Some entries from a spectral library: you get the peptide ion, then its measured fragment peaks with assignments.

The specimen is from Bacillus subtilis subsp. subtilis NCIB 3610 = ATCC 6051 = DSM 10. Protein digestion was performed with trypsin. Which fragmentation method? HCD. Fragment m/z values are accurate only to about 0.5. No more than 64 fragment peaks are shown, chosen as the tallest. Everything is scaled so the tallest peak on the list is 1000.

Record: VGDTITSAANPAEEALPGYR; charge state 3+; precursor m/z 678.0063
1. 209.07 / 150
2. 212.04 / 92
3. 213.11 / 102
4. 217.20 / 89
5. 233.20 / 136
6. 235.07 / 128
7. 246.86 / 130
8. 258.14 / 121
9. 259.16 / 124
10. 262.08 / 91
11. 276.14 / 219
12. 277.14 / 105
13. 294.23 / 111
14. 295.18 / 140
15. 298.13 / 194
16. 341.12 / 90
17. 354.95 / 129
18. 369.12 / 89
19. 373.17 / 102 = b4 or b8++
20. 385.07 / 150
21. 395.08 / 138 = y3
22. 427.17 / 171
23. 428.23 / 89
24. 433.31 / 89
25. 436.01 / 114
26. 448.97 / 85
27. 458.25 / 205
28. 468.29 / 95
29. 475.15 / 174 = y4-NH3
30. 479.90 / 88
31. 486.15 / 141 = b5
32. 492.14 / 1000 = y4
33. 493.14 / 218 = y4 isotope
34. 498.33 / 89
35. 505.97 / 100
36. 514.40 / 169 = b11++
37. 551.78 / 168 = y10++
38. 565.41 / 156
39. 568.31 / 130
40. 572.78 / 131
41. 587.25 / 111 = b6 or y5-H2O
42. 595.15 / 87
43. 605.54 / 475 = b13-H2O++ or y5
44. 614.26 / 102 = b13++
45. 620.18 / 91
46. 634.28 / 93
47. 650.24 / 172
48. 656.11 / 92
49. 660.39 / 316
50. 669.49 / 125
51. 715.05 / 90
52. 724.33 / 87
53. 798.30 / 104 = b9-H2O
54. 805.26 / 315 = y7
55. 806.24 / 93 = y7 isotope
56. 816.45 / 116 = b9
57. 916.21 / 102
58. 930.28 / 278 = b10
59. 931.21 / 217
60. 933.38 / 88
61. 934.31 / 415 = y8
62. 935.32 / 201 = y8 isotope
63. 990.60 / 117
64. 1102.55 / 139 = y10
Confidence in the match: 99%

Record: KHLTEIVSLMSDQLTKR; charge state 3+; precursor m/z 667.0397
1. 201.14 / 166
2. 215.12 / 139
3. 217.17 / 172
4. 218.18 / 152
5. 223.34 / 157
6. 231.07 / 739
7. 251.15 / 176
8. 262.10 / 353
9. 266.21 / 288 = b2
10. 283.17 / 147
11. 310.86 / 182
12. 314.18 / 145
13. 315.09 / 196
14. 323.23 / 221 = y5++
15. 326.12 / 177
16. 344.23 / 314
17. 347.47 / 166
18. 361.09 / 189 = b3-H2O
19. 362.03 / 223
20. 375.06 / 384
21. 379.14 / 160 = b3
22. 404.19 / 278 = y3
23. 405.23 / 169
24. 411.22 / 188 = b7++
25. 424.01 / 267
26. 429.21 / 652
27. 446.15 / 161
28. 454.83 / 265 = b8++
29. 474.30 / 222
30. 490.01 / 212 = y8++
31. 517.15 / 241 = y4
32. 541.90 / 146
33. 546.30 / 149 = y9++
34. 551.26 / 175
35. 554.16 / 158
36. 568.22 / 187
37. 589.65 / 271 = y10++
38. 594.22 / 173
39. 596.08 / 162
40. 599.33 / 143
41. 609.54 / 327
42. 624.41 / 562 = y16+++
43. 627.48 / 195
44. 639.31 / 230 = y11++
45. 645.25 / 534 = y5
46. 649.24 / 196
47. 650.28 / 186
48. 658.19 / 220
49. 722.35 / 320 = b6
50. 760.28 / 342 = y6
51. 795.40 / 169
52. 811.06 / 149 = y14++
53. 821.43 / 158 = b7
54. 847.33 / 1000 = y7
55. 848.37 / 340 = y7 isotope
56. 859.47 / 246
57. 867.67 / 334 = y15++
58. 890.38 / 138
59. 908.35 / 170 = b8
60. 978.39 / 585 = y8
61. 979.51 / 363 = y8 isotope
62. 1091.53 / 228 = y9
63. 1178.59 / 450 = y10
64. 1179.60 / 184 = y10 isotope
Confidence in the match: 99%

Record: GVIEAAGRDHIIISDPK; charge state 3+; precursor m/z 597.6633
1. 201.04 / 69
2. 209.10 / 38
3. 215.11 / 57
4. 218.17 / 38
5. 225.18 / 37
6. 226.22 / 187 = y2-H2O
7. 227.09 / 85
8. 243.14 / 69
9. 244.21 / 1000 = y2
10. 245.14 / 87
11. 270.22 / 65 = b3
12. 288.31 / 39
13. 310.15 / 67
14. 314.16 / 51
15. 328.30 / 35
16. 329.18 / 36
17. 344.13 / 34
18. 411.88 / 65
19. 425.66 / 55
20. 446.37 / 70 = y4
21. 461.36 / 38
22. 468.42 / 39
23. 482.11 / 77
24. 484.32 / 38
25. 487.07 / 32
26. 489.90 / 162
27. 500.08 / 36
28. 503.75 / 173 = b10++
29. 504.44 / 34
30. 538.67 / 37
31. 546.19 / 65
32. 546.87 / 47
33. 551.15 / 32
34. 554.16 / 47
35. 559.13 / 66
36. 560.46 / 212 = b11++
37. 579.30 / 34
38. 580.31 / 62 = b7-H2O
39. 617.14 / 151 = b12++ or y11-H2O++
40. 661.40 / 35 = y12++
41. 672.15 / 55
42. 673.46 / 50 = b13++
43. 679.22 / 42
44. 687.24 / 53
45. 696.28 / 42
46. 697.08 / 105 = y13++
47. 732.18 / 53
48. 737.35 / 32
49. 750.28 / 37
50. 761.60 / 144 = y14++
51. 765.95 / 37
52. 767.37 / 33
53. 773.16 / 45
54. 774.64 / 169 = b15++
55. 817.70 / 32
56. 818.46 / 46
57. 847.34 / 32
58. 850.34 / 42
59. 869.10 / 49
60. 918.29 / 47
61. 1006.51 / 107 = b10
62. 1007.55 / 81 = b10 isotope
63. 1078.33 / 49
64. 1149.49 / 66
Confidence in the match: 99%

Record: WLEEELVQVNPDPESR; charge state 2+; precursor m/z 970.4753
1. 226.10 / 76
2. 227.12 / 57
3. 228.12 / 36
4. 241.13 / 49
5. 243.16 / 73
6. 255.08 / 123
7. 259.11 / 81
8. 262.16 / 180 = y2
9. 272.14 / 280 = a2
10. 273.17 / 37
11. 283.13 / 35
12. 300.19 / 130 = b2
13. 339.14 / 30
14. 341.27 / 28
15. 342.17 / 27
16. 354.04 / 41
17. 370.13 / 41
18. 372.14 / 91
19. 388.10 / 80
20. 412.18 / 47
21. 429.22 / 103 = b3
22. 434.15 / 45
23. 453.20 / 27
24. 470.21 / 28 = y4-H2O
25. 471.21 / 63 = y4-NH3
26. 483.23 / 50
27. 488.16 / 1000 = y4
28. 489.17 / 114 = y4 isotope
29. 501.31 / 98
30. 513.17 / 28
31. 540.16 / 33 = b4-H2O
32. 541.18 / 32
33. 558.22 / 59 = b4
34. 586.13 / 38 = y5-NH3
35. 600.16 / 40
36. 614.24 / 50
37. 642.17 / 30
38. 646.20 / 26
39. 647.26 / 32
40. 659.10 / 29
41. 669.20 / 48 = b5-H2O
42. 670.22 / 35
43. 671.25 / 31
44. 687.22 / 76 = b5
45. 700.26 / 262 = y6
46. 701.39 / 42 = y6 isotope
47. 713.22 / 30
48. 755.29 / 36
49. 772.29 / 39 = a6
50. 786.30 / 28
51. 797.30 / 52 = y7-NH3
52. 800.29 / 75 = b6
53. 814.26 / 354 = y7
54. 815.33 / 72 = y7 isotope
55. 899.39 / 50 = b7
56. 913.34 / 228 = y8
57. 914.47 / 64 = y8 isotope
58. 985.43 / 54
59. 986.52 / 27
60. 1024.46 / 76 = y9-NH3
61. 1041.46 / 355 = y9
62. 1042.57 / 91 = y9 isotope
63. 1140.51 / 226 = y10
64. 1141.55 / 115 = y10 isotope
Confidence in the match: 99%

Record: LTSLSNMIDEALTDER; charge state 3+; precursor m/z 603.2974
1. 201.14 / 353
2. 207.10 / 211
3. 213.08 / 482
4. 215.17 / 339 = b2
5. 217.09 / 231
6. 227.16 / 180
7. 229.04 / 183
8. 235.13 / 159
9. 243.21 / 285
10. 245.13 / 340
11. 248.19 / 370
12. 284.13 / 388 = b3-H2O
13. 304.19 / 1000 = y2
14. 305.15 / 183
15. 314.21 / 188
16. 316.07 / 196
17. 326.24 / 251
18. 333.00 / 159
19. 361.18 / 366
20. 413.19 / 337
21. 419.13 / 290 = y3
22. 429.21 / 192
23. 446.38 / 157
24. 457.17 / 159
25. 468.47 / 168
26. 482.90 / 202
27. 490.49 / 230
28. 498.05 / 190
29. 503.25 / 196 = y4-NH3
30. 503.90 / 154
31. 520.20 / 791 = y4
32. 521.25 / 418
33. 532.97 / 195
34. 546.97 / 770
35. 567.24 / 208
36. 580.83 / 184
37. 582.10 / 157
38. 585.17 / 246
39. 586.28 / 173
40. 594.78 / 185
41. 616.25 / 239 = b6
42. 633.24 / 686 = y5
43. 634.26 / 398
44. 680.28 / 241
45. 681.39 / 298
46. 704.22 / 448 = y6
47. 705.31 / 261 = y6 isotope
48. 712.31 / 218
49. 729.27 / 160 = b7-H2O
50. 730.26 / 161 = b7-NH3
51. 747.35 / 282 = b7
52. 768.22 / 230
53. 793.30 / 184
54. 794.37 / 246
55. 819.87 / 234
56. 833.29 / 228 = y7
57. 881.46 / 257
58. 948.31 / 566 = y8
59. 949.46 / 546
60. 1006.24 / 157
61. 1010.44 / 381
62. 1092.47 / 290
63. 1093.48 / 533
64. 1109.50 / 158
Confidence in the match: 99%

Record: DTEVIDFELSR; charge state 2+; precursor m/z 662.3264
1. 201.07 / 247
2. 211.16 / 140
3. 217.19 / 390 = b2
4. 228.21 / 136
5. 229.12 / 209
6. 230.11 / 305
7. 231.12 / 182
8. 232.03 / 130
9. 235.13 / 144
10. 244.13 / 146 = y2-H2O
11. 245.12 / 126
12. 258.17 / 175
13. 262.13 / 148 = y2
14. 271.99 / 136
15. 280.17 / 141
16. 300.21 / 129
17. 323.14 / 138
18. 328.11 / 914 = b3-H2O
19. 330.25 / 141
20. 331.20 / 304
21. 332.19 / 214
22. 345.13 / 123
23. 346.08 / 599 = b3
24. 348.07 / 150
25. 373.22 / 125
26. 375.25 / 145 = y3
27. 401.08 / 189
28. 402.99 / 143
29. 412.47 / 155
30. 418.21 / 121
31. 427.33 / 125
32. 445.14 / 283 = b4
33. 480.06 / 207
34. 488.15 / 123
35. 497.24 / 411
36. 498.25 / 190
37. 504.13 / 179 = y4
38. 516.27 / 134
39. 531.11 / 140
40. 549.35 / 167
41. 575.19 / 198
42. 577.03 / 166
43. 593.18 / 123
44. 605.29 / 137
45. 609.99 / 301
46. 611.07 / 210
47. 627.11 / 124
48. 634.14 / 168
49. 644.18 / 286
50. 645.13 / 294
51. 651.33 / 376 = y5
52. 653.99 / 134
53. 695.33 / 216
54. 696.27 / 135
55. 705.39 / 122
56. 723.32 / 399
57. 724.26 / 188
58. 766.28 / 784 = y6
59. 767.25 / 188 = y6 isotope
60. 879.35 / 1000 = y7
61. 880.45 / 331 = y7 isotope
62. 978.55 / 341 = y8
63. 979.45 / 197 = y8 isotope
64. 1107.64 / 280 = y9
Confidence in the match: 99%